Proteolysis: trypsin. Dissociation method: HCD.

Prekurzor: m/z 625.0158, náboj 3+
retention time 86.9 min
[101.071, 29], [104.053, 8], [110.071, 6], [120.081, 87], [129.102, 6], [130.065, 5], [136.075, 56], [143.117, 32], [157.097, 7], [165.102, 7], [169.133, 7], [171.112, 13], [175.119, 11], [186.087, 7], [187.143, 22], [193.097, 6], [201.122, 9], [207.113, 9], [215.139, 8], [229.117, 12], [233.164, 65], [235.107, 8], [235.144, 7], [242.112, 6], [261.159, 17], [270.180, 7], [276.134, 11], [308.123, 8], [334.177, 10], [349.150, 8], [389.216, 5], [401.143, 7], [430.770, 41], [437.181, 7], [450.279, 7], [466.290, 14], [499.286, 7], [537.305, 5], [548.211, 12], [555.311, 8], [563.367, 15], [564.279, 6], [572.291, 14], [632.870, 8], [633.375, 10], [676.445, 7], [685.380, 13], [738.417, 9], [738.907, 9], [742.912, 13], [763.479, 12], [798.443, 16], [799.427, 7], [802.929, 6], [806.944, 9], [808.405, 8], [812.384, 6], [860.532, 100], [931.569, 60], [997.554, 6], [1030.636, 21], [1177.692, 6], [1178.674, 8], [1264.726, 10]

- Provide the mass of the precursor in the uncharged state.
  Neutral mass = 3 × (m/z − 1.00728) = 1872.026 Da.

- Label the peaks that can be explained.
  175.12 [y1 +R]; 450.28 [y3 +FK]; 563.37 [y4 +L]; 676.45 [y5 +I]; 763.48 [y6 +S]; 860.53 [y7 +P]; 430.77 [y7^2+]; 931.57 [y8 +A]; 466.29 [y8^2+]; 1030.64 [y9 +V]; 1177.69 [y10 +F]; 1264.73 [y11 +S]; 632.87 [y11^2+]; 742.91 [y13^2+ +GY]; 806.94 [y14^2+ +Q]; 261.16 [b2 +LF]; 389.22 [b3 +Q]; 233.16 [a2]; 143.12 [int VA-CO]; 171.11 [int VA]; 186.09 [int QG]; 201.12 [int SI]; 207.11 [int SF-CO]; 235.11 [int SF]; 276.13 [int FQ]; 308.12 [int GYS]; 334.18 [int SFV]; 349.15 [int QGY]; 101.07 [immonium Q]; 120.08 [immonium F]; 136.08 [immonium Y]; 633.38 [y11^2+ 13C]

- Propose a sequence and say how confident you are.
  1. LFQGYSFVAPSILFKR, probability 0.99

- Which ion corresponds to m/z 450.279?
  The peak at m/z 450.279 is y3: the last 3 residues (FKR), charge 1+.